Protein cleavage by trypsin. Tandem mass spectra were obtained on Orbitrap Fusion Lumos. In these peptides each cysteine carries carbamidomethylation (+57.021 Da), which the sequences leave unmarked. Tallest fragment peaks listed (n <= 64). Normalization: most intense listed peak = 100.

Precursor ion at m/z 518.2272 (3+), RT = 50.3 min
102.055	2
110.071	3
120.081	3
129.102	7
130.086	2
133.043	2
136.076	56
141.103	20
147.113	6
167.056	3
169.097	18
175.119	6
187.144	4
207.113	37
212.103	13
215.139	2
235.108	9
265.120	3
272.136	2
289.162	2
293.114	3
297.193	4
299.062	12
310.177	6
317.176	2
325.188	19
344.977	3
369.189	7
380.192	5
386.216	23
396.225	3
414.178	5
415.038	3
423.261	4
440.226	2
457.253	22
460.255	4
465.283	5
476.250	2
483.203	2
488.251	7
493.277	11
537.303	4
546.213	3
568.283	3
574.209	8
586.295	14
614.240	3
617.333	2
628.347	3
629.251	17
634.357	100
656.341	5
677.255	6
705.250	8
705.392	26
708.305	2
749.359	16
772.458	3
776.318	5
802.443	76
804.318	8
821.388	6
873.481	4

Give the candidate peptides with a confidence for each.
FEHCMVYEAPNR
How sure: 99%

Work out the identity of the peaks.
175.12: y1
289.16: y2
386.22: y3
457.25: y4
586.30: y5
749.36: y6
414.18: b3
574.21: b4
705.25: b5
804.32: b6
272.14: y2-NH3
369.19: y3-NH3
440.23: y4-NH3
568.28: y5-H2O
546.21: a4
677.26: a5
776.32: a6
102.06: Imm-E
110.07: Imm-H
120.08: Imm-F
133.04: Imm-C(cam)
136.08: Imm-Y
Looks chimeric with: YAPAPNIYK/2 at m/z 518.78, with y1 147.11, b2 235.11, y2 310.18, y3 423.26, y4 537.30, y5 634.36, y6 705.39, y7 802.44, y8 873.48